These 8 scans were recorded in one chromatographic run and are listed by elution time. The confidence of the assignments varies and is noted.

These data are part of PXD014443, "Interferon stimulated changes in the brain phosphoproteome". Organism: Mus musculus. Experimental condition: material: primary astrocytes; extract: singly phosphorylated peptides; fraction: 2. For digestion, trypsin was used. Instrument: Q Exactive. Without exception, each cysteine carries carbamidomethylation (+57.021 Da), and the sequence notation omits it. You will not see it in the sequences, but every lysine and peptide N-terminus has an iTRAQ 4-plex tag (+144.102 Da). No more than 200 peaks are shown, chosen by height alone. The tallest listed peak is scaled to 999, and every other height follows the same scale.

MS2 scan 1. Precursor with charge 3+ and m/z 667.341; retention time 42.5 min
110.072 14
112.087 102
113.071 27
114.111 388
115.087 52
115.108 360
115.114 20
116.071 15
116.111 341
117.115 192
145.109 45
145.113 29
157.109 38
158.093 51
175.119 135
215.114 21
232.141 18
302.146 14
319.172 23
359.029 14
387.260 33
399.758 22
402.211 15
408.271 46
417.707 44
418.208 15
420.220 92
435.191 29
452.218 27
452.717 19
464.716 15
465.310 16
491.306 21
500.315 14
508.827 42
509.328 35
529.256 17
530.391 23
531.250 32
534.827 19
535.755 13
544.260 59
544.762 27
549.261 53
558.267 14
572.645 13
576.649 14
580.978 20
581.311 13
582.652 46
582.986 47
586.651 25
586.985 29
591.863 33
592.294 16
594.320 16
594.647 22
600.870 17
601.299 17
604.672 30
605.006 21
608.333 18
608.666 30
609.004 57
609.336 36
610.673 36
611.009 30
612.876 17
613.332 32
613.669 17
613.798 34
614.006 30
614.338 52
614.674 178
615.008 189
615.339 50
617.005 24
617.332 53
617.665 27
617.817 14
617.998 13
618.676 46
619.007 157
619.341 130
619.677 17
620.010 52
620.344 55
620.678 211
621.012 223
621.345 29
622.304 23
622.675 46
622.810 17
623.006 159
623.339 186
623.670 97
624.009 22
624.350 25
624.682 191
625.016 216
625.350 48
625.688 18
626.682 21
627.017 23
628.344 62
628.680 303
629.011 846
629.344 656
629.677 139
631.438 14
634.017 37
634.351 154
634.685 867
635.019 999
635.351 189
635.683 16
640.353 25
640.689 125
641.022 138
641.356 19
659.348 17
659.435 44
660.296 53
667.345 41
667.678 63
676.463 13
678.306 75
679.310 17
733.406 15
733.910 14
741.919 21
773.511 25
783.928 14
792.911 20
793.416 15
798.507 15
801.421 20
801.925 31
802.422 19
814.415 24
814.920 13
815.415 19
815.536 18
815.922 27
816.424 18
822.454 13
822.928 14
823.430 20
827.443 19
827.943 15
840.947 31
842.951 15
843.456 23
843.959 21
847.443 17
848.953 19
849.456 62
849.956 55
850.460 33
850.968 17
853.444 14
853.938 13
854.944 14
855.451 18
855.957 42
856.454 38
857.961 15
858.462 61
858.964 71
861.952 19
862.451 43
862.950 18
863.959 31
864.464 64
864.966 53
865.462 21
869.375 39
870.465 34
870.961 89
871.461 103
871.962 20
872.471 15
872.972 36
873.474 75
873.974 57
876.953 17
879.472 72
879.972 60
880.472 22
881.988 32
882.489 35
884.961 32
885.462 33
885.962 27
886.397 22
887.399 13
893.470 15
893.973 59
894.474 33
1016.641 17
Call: LKERPSS[+79.9663]REETSGR
Confidence: 60%
Runners-up: LKERPS[+79.9663]SREETSGR [35%]
Peak assignments under the best match:
mz,ion
635.02,parent-H3PO4³⁺+i
634.69,parent-H3PO4³⁺
114.11,reporter
115.11,reporter
116.11,reporter
117.12,reporter
635.35,parent-H3PO4³⁺+2i
175.12,y1
112.09,immonium R-NH3
420.22,y4
678.31,y6
864.46,b13-H3PO4²⁺
667.68,parent³⁺+i
544.26,y10-H3PO4²⁺
549.26,y5
660.30,y6-H2O
864.97,b13-H3PO4²⁺+i
158.09,y1-NH3
408.27,b4²⁺
145.11,cleaved tag
417.71,y7²⁺
659.44,b3
667.35,parent³⁺
157.11,y1-H2O
531.25,y5-H2O
452.22,y8-H3PO4²⁺
544.76,y10-H3PO4²⁺+i
530.39,b2
319.17,y3
399.76,b4-NH3²⁺
491.31,b6-H2O²⁺
215.11,y2-NH3
865.46,b13-H3PO4²⁺+2i
741.92,b10-H3PO4²⁺
823.43,y13-H3PO4²⁺+i
115.11,reporter
534.83,b7-H3PO4²⁺
452.72,y8-H3PO4²⁺+i
232.14,y2
815.54,b4
679.31,y6+i
612.88,b8-H3PO4²⁺
635.68,parent-H3PO4³⁺+3i
798.51,b4-NH3
418.21,y7²⁺+i
402.21,y4-H2O
302.15,y3-NH3
631.44,a3
500.32,b6²⁺
822.93,y13-H3PO4²⁺

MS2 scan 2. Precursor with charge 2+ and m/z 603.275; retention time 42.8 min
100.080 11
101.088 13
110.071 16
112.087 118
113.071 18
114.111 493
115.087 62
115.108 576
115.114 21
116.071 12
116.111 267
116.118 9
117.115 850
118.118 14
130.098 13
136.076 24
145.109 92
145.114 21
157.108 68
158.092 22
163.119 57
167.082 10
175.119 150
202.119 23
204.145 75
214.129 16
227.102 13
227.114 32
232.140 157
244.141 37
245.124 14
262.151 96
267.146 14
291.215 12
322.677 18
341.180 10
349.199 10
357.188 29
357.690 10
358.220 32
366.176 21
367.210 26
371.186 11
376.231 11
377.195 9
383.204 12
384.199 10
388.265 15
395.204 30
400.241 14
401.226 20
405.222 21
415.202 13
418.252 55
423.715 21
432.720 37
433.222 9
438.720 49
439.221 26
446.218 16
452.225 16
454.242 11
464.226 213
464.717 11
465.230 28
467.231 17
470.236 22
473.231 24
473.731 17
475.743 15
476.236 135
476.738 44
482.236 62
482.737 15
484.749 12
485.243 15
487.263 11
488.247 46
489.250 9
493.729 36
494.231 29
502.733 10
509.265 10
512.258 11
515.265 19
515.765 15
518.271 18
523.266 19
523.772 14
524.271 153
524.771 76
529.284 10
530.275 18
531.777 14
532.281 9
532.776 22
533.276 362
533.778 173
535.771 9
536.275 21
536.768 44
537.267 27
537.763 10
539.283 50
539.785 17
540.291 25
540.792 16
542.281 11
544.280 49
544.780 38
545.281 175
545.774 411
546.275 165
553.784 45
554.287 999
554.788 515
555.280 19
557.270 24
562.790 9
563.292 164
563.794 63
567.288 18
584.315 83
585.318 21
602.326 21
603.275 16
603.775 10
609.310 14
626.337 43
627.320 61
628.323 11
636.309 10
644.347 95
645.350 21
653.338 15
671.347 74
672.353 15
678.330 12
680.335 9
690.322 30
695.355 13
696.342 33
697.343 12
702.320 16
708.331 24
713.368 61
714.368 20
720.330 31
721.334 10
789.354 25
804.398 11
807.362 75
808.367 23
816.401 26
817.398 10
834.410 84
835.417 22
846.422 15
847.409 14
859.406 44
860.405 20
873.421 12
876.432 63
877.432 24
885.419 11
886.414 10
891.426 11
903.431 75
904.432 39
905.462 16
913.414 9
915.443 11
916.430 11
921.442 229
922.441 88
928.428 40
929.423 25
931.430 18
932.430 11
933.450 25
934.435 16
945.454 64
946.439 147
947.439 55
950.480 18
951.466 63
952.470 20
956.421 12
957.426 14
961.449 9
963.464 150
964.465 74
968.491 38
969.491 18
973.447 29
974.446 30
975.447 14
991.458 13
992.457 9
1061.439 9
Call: SYS[+79.9663]PERSR
Confidence: 99%
Backbone bonds with an ion: 6 of 7
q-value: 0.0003
Peak assignments:
mz,ion
554.29,parent-H3PO4²⁺
117.12,reporter
115.11,reporter
554.79,parent-H3PO4²⁺+i
114.11,reporter
116.11,reporter
464.23,b3-H3PO4
232.14,b1
175.12,y1
112.09,immonium R-NH3
262.15,y2
644.35,y5
145.11,cleaved tag
204.15,a1
157.11,y1-H2O
876.43,y7-H3PO4
713.37,y6-H3PO4
627.32,y5-NH3
418.25,y3
438.72,y7-H3PO4²⁺
626.34,y5-H2O
244.14,y2-H2O
395.20,b2
690.32,b5-H3PO4
357.19,y6-H3PO4²⁺
465.23,b3-H3PO4+i
367.21,a2
439.22,y7-H3PO4²⁺+i
933.45,b7-H3PO4
136.08,immonium Y
877.43,y7-H3PO4+i
470.24,int(PERS)
158.09,y1-NH3
115.11,reporter
645.35,y5+i
423.72,b6-H3PO4²⁺
714.37,y6-H3PO4+i
401.23,y3-NH3
322.68,y5²⁺
467.23,b7-H3PO4²⁺
603.28,parent²⁺
846.42,b6-H3PO4
118.12,reporter+i
400.24,y3-H2O
245.12,y2-NH3
383.20,int(PER)
628.32,y5-NH3+i
357.69,y6-H3PO4²⁺+i
529.28,y4-H2O
603.78,parent²⁺+i
377.20,b2-H2O
116.12,reporter

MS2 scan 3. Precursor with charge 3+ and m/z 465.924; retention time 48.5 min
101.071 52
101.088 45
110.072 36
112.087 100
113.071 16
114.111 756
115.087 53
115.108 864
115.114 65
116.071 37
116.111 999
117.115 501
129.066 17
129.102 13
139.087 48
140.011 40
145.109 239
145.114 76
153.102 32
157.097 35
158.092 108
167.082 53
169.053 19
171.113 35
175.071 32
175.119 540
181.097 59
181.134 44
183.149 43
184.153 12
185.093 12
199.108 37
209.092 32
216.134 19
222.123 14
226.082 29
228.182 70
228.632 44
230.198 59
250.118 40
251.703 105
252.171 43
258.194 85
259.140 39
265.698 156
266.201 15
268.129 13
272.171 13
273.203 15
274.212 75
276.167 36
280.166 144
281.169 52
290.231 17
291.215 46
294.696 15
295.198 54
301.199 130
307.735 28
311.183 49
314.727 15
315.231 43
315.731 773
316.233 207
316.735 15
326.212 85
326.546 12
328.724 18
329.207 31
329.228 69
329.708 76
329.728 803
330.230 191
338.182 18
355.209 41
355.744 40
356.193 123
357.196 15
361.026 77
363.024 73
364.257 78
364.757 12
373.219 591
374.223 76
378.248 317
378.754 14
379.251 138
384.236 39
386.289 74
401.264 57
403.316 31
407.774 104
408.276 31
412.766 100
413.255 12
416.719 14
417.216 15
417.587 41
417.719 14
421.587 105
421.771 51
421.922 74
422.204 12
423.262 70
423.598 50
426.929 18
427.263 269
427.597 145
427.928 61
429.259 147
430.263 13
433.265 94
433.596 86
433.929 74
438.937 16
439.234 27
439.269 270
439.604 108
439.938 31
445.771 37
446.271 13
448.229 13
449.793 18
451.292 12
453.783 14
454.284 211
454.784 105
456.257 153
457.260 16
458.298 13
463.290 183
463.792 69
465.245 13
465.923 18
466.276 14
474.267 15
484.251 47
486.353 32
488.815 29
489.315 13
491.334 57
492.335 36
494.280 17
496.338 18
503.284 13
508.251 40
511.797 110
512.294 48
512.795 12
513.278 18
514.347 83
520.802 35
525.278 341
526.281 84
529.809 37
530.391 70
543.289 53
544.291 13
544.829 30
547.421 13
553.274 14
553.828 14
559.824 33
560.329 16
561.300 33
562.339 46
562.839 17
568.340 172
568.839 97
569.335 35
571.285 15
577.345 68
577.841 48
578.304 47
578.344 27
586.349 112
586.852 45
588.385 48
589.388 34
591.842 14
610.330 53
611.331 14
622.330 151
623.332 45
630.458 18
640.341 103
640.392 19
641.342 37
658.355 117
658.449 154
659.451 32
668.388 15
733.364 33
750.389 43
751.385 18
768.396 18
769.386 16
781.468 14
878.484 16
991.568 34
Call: LKQPST[+79.9663]PTR
Confidence: 95%
Backbone bonds with an ion: 7 of 8
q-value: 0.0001
Peak assignments:
mz,ion
116.11,reporter
115.11,reporter
329.73,b3²⁺
114.11,reporter
373.22,y3
175.12,y1
117.12,reporter
145.11,cleaved tag
330.23,b3²⁺+i
463.29,b6-H3PO4²⁺
265.70,b2²⁺
658.45,b3
456.26,y4-H3PO4
356.19,y3-NH3
158.09,y1-NH3
640.34,y6-H3PO4
112.09,immonium R-NH3
412.77,b5-H2O²⁺
433.27,parent-H3PO4³⁺
433.60,parent-H3PO4³⁺+i
258.19,b1
374.22,y3+i
433.93,parent-H3PO4³⁺+2i
530.39,b2
463.79,b6-H3PO4²⁺+i
115.11,reporter
230.20,a1
543.29,y5-H3PO4
101.07,immonium Q
421.77,b5²⁺
562.34,b8-H3PO4²⁺
228.63,y4-H3PO4²⁺
355.21,y3-H2O
259.14,y2-NH3
641.34,y6-H3PO4+i
276.17,y2
520.80,y8-H3PO4²⁺
659.45,b3+i
768.40,y7-H3PO4
465.92,parent³⁺
630.46,a3
562.84,b8-H3PO4²⁺+i
457.26,y4-H3PO4+i
266.20,b2²⁺+i
357.20,y3-NH3+i
544.29,y5-H3PO4+i
413.26,b5-NH3²⁺

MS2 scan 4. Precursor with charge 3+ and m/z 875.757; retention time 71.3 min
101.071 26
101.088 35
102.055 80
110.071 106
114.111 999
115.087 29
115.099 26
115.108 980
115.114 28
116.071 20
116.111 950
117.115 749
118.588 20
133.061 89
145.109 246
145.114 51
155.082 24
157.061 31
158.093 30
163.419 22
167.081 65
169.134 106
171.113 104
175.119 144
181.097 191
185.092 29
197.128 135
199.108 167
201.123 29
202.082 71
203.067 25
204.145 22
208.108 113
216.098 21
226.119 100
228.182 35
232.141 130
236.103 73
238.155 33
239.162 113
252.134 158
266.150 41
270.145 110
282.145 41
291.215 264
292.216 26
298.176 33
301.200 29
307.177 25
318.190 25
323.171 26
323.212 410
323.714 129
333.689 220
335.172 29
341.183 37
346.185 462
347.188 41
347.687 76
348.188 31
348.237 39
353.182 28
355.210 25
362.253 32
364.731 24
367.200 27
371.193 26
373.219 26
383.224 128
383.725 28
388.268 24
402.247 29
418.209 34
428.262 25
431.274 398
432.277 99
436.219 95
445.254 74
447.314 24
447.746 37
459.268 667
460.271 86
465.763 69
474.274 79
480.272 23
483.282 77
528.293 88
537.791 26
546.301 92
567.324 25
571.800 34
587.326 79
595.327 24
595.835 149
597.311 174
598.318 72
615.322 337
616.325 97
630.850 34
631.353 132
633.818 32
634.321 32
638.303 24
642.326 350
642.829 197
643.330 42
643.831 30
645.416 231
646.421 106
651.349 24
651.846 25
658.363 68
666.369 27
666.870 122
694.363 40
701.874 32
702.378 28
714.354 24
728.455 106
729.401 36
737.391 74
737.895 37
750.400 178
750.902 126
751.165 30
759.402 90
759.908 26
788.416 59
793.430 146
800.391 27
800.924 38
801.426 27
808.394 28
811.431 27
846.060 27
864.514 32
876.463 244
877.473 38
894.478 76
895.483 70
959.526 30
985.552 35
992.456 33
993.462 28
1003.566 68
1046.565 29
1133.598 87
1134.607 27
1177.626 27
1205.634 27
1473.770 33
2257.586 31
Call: SNISS[+79.9663]PVTPTAASSSSTT[+79.9663]PTRK
Confidence: 90%
Backbone bonds with an ion: 9 of 21
Peak assignments:
mz,ion
114.11,reporter
115.11,reporter
116.11,reporter
117.12,reporter
459.27,b3
346.19,b2
323.21,y4²⁺
431.27,a3
615.32,b5-H3PO4
291.22,y1
145.11,cleaved tag
645.42,y4
252.13,int(PTA-H2O)
232.14,b1
323.71,y4²⁺+i
270.15,int(PTA)
646.42,y4+i
728.46,y5-H3PO4
432.28,a3+i
616.33,b5-H3PO4+i
546.30,b4
759.40,y14-H3PO4²⁺
528.29,b4-H2O
460.27,b3+i
1003.57,y8-H3PO4
347.19,b2+i
341.18,int(PTAA)
992.46,b8-H2O
298.18,int(PVT)
808.39,y14²⁺
993.46,b8-H2O+i
115.11,reporter
1177.63,y10-H3PO4
371.19,int(TPTA)
292.22,y1+i
759.91,y14-H3PO4²⁺+i
355.21,int(PTR)
318.19,a2
638.30,y10²⁺
447.31,y2
364.73,y5-H3PO4²⁺
204.15,a1

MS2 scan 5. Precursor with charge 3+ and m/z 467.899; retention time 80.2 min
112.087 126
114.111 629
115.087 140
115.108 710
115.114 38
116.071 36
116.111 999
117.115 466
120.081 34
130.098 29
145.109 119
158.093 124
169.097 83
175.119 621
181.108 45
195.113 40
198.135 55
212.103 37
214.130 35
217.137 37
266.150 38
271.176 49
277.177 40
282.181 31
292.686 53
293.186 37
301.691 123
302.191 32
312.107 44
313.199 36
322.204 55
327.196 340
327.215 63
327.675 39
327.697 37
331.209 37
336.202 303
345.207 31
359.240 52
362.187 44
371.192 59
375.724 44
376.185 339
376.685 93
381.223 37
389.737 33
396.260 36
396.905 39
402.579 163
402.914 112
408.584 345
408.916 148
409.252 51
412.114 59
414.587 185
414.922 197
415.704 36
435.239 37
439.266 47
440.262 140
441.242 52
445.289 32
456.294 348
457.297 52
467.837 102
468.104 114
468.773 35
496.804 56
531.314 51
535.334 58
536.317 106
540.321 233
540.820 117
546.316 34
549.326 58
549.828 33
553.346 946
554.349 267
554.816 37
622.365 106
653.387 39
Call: S[+79.9663]LTRS[+79.9663]PPAIR
Confidence: 99%
Backbone bonds with an ion: 5 of 9
Peak assignments:
mz,ion
116.11,reporter
553.35,y5
115.11,reporter
114.11,reporter
175.12,y1
117.12,reporter
456.29,y4
376.19,b5-H3PO4²⁺
554.35,y5+i
440.26,y8-H3PO4²⁺
112.09,immonium R-NH3
158.09,y1-NH3
145.11,cleaved tag
536.32,y5-NH3
622.37,y6-H3PO4
376.69,b5-H3PO4²⁺+i
169.10,int(PA)
327.22,b2-H3PO4
496.80,y9-H3PO4²⁺
292.69,b4-H3PO4²⁺
359.24,y3
457.30,y4+i
271.18,y2-NH3
439.27,y4-NH3
312.11,b1
277.18,y5²⁺
195.11,int(PP)
266.15,int(PPA)
115.11,reporter
435.24,parent-H3PO4³⁺
293.19,b4-H3PO4²⁺+i
389.74,y7-H3PO4²⁺
282.18,int(PAI)

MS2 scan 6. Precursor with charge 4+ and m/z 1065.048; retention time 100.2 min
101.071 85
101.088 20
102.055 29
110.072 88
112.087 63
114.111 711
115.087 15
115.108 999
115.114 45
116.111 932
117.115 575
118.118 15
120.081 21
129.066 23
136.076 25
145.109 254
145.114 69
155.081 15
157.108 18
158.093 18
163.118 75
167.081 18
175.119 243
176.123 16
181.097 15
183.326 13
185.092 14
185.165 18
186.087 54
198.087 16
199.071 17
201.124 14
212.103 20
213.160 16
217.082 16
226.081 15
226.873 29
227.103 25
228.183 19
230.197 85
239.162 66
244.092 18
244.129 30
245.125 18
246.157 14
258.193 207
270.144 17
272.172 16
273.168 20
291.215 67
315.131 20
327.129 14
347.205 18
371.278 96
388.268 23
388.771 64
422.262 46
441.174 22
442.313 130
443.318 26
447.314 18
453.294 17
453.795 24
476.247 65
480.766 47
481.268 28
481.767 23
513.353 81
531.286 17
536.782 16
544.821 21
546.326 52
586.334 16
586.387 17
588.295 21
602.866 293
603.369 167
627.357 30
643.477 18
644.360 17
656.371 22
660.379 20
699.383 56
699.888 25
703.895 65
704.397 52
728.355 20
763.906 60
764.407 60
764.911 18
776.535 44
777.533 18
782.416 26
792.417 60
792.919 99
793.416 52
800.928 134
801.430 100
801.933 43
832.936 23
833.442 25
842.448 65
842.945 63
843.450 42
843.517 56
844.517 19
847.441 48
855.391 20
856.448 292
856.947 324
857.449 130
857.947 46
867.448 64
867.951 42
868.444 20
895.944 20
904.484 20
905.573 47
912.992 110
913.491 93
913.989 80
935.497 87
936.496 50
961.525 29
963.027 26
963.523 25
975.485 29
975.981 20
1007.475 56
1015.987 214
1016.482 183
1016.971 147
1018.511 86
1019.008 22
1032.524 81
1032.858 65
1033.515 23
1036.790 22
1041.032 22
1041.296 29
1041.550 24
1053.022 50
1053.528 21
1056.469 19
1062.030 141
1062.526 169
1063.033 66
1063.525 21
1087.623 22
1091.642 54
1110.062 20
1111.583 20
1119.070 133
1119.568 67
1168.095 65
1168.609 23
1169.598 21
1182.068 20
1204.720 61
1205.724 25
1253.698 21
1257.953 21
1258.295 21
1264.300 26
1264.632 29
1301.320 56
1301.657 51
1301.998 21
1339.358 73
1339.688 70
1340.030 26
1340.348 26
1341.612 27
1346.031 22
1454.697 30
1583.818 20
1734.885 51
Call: LIAASSRPNQAGSEGQLVLSSSQS[+79.9663]EESDLGEEGKKR
Confidence: 65%
Runners-up: LIAASSRPNQAGSEGQLVLSS[+79.9663]SQSEESDLGEEGKKR [10%]; LIAASSRPNQAGSEGQLVLSSS[+79.9663]QSEESDLGEEGKKR [10%]
Peak assignments under the best match:
mz,ion
115.11,reporter
116.11,reporter
114.11,reporter
117.12,reporter
856.95,b16²⁺+i
602.87,y8²⁺
856.45,b16²⁺
145.11,cleaved tag
175.12,y1
258.19,b1
1062.53,y17-H3PO4²⁺+i
603.37,y8²⁺+i
1062.03,y17-H3PO4²⁺
857.45,b16²⁺+2i
442.31,b3
912.99,b17²⁺
792.92,b15²⁺+i
371.28,b2
913.49,b17²⁺+i
1018.51,y16-H3PO4²⁺
101.07,immonium Q
230.20,a1
513.35,b4
913.99,b17²⁺+2i
1063.03,y17-H3PO4²⁺+2i
703.90,y10²⁺
1168.10,y19-H3PO4²⁺
867.45,y13-H3PO4²⁺
388.77,y4²⁺
112.09,immonium R-NH3
1204.72,y8
792.42,b15²⁺
764.41,b14²⁺+i
763.91,b14²⁺
843.52,b7
699.38,b13²⁺
186.09,int(GQ)
1091.64,y7
546.33,y7²⁺
704.40,y10²⁺+i
793.42,b15²⁺+2i
847.44,b16-H2O²⁺
905.57,y5
857.95,b16²⁺+3i
422.26,b7²⁺
115.11,reporter
776.54,y4
867.95,y13-H3PO4²⁺+i
627.36,b11²⁺
102.06,immonium E
443.32,b3+i
833.44,y12²⁺+i
699.89,b13²⁺+i
1205.72,y8+i
832.94,y12²⁺
129.07,int(AG)
1019.01,y16-H3PO4²⁺+i
1253.70,b11
1063.53,y17-H3PO4²⁺+3i
660.38,y9²⁺
315.13,int(EGQ)
1583.82,b15
212.10,int(PN)
844.52,b7+i
158.09,y1-NH3
764.91,b14²⁺+2i
447.31,y2
157.11,y1-H2O
777.53,y4+i
185.17,int(LV-CO)
453.29,y5²⁺
199.07,int(SE-H2O)
213.16,int(LV)
176.12,y1+i
217.08,int(SE)
118.12,reporter+i
201.12,int(LS)

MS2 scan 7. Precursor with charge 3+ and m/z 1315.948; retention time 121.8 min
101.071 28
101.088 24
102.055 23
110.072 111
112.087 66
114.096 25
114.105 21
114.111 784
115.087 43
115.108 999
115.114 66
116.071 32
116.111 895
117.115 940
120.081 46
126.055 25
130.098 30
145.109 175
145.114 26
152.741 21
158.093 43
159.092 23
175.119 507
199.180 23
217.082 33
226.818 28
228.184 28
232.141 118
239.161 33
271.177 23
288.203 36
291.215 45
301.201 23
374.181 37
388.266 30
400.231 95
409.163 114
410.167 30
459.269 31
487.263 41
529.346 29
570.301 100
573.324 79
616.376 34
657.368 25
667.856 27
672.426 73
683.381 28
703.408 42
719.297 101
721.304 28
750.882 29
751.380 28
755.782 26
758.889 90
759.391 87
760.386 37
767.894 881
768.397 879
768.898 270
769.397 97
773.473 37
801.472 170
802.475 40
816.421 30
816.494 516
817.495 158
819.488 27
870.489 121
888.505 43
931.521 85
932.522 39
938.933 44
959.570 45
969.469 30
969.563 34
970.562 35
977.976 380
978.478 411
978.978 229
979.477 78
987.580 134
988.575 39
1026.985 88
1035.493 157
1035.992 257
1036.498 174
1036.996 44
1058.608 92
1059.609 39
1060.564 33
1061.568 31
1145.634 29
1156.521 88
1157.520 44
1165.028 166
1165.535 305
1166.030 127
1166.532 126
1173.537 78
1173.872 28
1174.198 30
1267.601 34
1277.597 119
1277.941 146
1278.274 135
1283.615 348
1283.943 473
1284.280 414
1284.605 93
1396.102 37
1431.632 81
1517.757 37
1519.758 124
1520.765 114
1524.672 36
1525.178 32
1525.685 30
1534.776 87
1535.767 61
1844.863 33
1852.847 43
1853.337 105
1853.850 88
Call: SVS[+79.9663]KESVASMGADSGDDFASDGSSSREDLSSQLLR
Confidence: 65%
Runners-up: SVSKES[+79.9663]VASMGADSGDDFASDGSSSREDLSSQLLR [20%]
Peak assignments under the best match:
mz,ion
115.11,reporter
117.12,reporter
116.11,reporter
767.89,y14²⁺
768.40,y14²⁺+i
114.11,reporter
816.49,y7
175.12,y1
978.48,y18²⁺+i
977.98,y18²⁺
1165.54,y22²⁺+i
768.90,y14²⁺+2i
1035.99,y19²⁺+i
978.98,y18²⁺+2i
145.11,cleaved tag
1036.50,y19²⁺+2i
801.47,b5-H3PO4
1165.03,y22²⁺
817.50,y7+i
1035.49,y19²⁺
987.58,b7-H3PO4
1166.03,y22²⁺+2i
1166.53,y22²⁺+3i
1519.76,b13-H3PO4
232.14,b1
1520.77,b13-H3PO4+i
769.40,y14²⁺+3i
400.23,b3-H3PO4
1058.61,b8-H3PO4
758.89,y14-H2O²⁺
1026.99,y19-NH3²⁺
1156.52,y22-NH3²⁺
1534.78,y14
759.39,y14-H2O²⁺+i
931.52,y8
573.32,b9-H3PO4²⁺
979.48,y18²⁺+3i
672.43,b4-H3PO4
115.11,reporter
112.09,immonium R-NH3
1535.77,y14+i
120.08,immonium F
1037.00,y19²⁺+3i
158.09,y1-NH3
888.51,b6-H3PO4
703.41,y6
802.48,b5-H3PO4+i
932.52,y8+i
988.58,b7-H3PO4+i
1059.61,b8-H3PO4+i
1517.76,y14-NH3
288.20,y2
616.38,y5
1060.56,y9
217.08,int(ES)
1061.57,y9+i
1145.63,b9-H3PO4
529.35,y4
101.07,immonium Q
271.18,y2-NH3
102.06,immonium E
114.11,reporter

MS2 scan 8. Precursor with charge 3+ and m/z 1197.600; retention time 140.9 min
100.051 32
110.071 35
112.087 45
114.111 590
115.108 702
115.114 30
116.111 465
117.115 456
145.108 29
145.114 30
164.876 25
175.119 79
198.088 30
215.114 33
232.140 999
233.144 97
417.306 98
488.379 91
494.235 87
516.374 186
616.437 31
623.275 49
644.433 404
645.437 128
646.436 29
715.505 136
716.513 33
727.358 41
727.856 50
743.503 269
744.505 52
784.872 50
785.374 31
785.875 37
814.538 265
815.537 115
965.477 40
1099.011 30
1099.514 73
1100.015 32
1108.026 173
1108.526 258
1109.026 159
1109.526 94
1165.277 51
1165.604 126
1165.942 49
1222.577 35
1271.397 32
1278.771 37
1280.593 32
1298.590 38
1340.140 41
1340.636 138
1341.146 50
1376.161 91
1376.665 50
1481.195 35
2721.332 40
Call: KVQVAPLQGS[+79.9663]PPLSHDDRGFEVIEEFDGR
Confidence: 90%
Backbone bonds with an ion: 12 of 28
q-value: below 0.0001
Peak assignments:
mz,ion
232.14,y2
115.11,reporter
114.11,reporter
116.11,reporter
117.12,reporter
644.43,b3
743.50,b4
814.54,b5
1108.53,y19²⁺+i
516.37,b2
1108.03,y19²⁺
1109.03,y19²⁺+2i
715.51,a4
645.44,b3+i
815.54,b5+i
417.31,b1
233.14,y2+i
1109.53,y19²⁺+3i
488.38,a2
494.24,y4
175.12,y1
1099.51,y19-NH3²⁺
744.51,b4+i
784.87,y13²⁺
727.86,y12²⁺+i
623.28,y5
112.09,immonium R-NH3
727.36,y12²⁺
1340.14,y24-H3PO4²⁺
785.88,y13²⁺+2i
1278.77,b10-H3PO4
110.07,immonium H
1222.58,y10-H2O
215.11,y2-NH3
716.51,a4+i
1100.02,y19-NH3²⁺+i
616.44,a3
785.37,y13²⁺+i
115.11,reporter
1099.01,y19-H2O²⁺
646.44,b3+2i
145.11,cleaved tag